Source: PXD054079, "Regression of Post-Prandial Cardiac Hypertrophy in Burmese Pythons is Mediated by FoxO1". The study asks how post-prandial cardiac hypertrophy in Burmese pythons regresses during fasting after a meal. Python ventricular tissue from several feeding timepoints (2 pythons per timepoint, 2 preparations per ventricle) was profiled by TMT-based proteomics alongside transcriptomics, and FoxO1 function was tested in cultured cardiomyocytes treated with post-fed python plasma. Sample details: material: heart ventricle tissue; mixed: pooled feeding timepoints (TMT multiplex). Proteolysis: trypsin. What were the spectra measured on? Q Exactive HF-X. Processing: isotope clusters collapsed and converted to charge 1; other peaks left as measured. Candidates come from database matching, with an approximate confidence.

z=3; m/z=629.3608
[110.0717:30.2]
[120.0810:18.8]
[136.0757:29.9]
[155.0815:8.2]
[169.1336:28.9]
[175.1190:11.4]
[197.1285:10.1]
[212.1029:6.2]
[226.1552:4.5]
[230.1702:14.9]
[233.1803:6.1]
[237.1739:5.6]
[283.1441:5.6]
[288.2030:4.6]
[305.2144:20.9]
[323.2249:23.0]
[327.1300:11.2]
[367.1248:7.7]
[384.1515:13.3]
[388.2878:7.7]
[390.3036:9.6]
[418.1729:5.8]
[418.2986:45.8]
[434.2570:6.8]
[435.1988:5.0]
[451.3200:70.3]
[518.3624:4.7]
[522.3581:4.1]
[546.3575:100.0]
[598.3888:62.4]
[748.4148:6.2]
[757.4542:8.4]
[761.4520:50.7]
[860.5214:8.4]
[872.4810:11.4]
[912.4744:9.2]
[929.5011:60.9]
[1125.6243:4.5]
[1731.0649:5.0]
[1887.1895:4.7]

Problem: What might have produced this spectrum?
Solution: [TMTpro]-IQPNDGPVYFK[TMTpro], secure

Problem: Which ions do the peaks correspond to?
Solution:
120.08: Imm-F
136.08: Imm-Y
155.08: int GP
169.13: int PV-28
197.13: int PV
212.10: int PN
305.21: intact tag
327.13: int PND
384.15: int PNDG
390.30: a(1)
418.30: b(1)
451.32: y(1)
518.36: a(2)
546.36: b(2)
598.39: y(2)
757.45: b(4)
761.45: y(3)
860.52: y(4)
872.48: b(5)
912.47: b(6)-17
929.50: b(6)
1125.62: b(8)

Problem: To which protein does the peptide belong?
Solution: CB1 cannabinoid receptor-interacting protein 1 (CNRIP1, A0A9F2N349), residues 16 to 26.

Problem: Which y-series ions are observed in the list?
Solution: y1, y2, y3 and y4.